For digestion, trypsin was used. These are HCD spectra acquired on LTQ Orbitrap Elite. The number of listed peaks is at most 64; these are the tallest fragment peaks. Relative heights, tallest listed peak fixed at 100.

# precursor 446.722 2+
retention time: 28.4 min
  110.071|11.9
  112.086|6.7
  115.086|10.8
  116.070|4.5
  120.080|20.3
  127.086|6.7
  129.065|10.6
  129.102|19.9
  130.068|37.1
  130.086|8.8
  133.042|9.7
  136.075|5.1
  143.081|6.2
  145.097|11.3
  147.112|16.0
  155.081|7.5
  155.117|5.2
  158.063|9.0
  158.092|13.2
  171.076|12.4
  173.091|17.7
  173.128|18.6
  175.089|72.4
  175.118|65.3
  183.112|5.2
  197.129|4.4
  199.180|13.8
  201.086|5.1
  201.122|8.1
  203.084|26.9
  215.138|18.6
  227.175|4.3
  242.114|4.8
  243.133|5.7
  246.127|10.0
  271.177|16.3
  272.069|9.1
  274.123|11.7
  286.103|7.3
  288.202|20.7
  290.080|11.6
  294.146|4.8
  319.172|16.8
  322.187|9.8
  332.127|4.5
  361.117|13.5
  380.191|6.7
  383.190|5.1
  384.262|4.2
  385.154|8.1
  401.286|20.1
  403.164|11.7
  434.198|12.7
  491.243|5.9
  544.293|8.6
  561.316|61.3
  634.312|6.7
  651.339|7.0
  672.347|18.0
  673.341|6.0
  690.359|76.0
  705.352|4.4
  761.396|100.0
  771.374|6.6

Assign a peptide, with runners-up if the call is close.
- MAEC(cam)LIR (prob. 99%)

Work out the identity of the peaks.
112.09: imm(R-17), 133.04: imm(C(cam)), 158.09: y1-17, 173.09: internal-AE-28, 175.09: a2, 175.12: y1, 199.18: internal-LI-28, 201.09: internal-AE, 203.08: b2, 227.18: internal-LI, 246.13: internal-C(cam)L-28, 271.18: y2-17, 272.07: internal-EC(cam)-18, 274.12: internal-C(cam)L, 288.20: y2, 290.08: internal-EC(cam), 332.13: b3, 361.12: internal-AEC(cam), 384.26: y3-17, 385.15: internal-EC(cam)L-18, 401.29: y3, 403.16: internal-EC(cam)L, 544.29: y4-17, 561.32: y4, 672.35: y5-18, 690.36: y5, 761.40: y6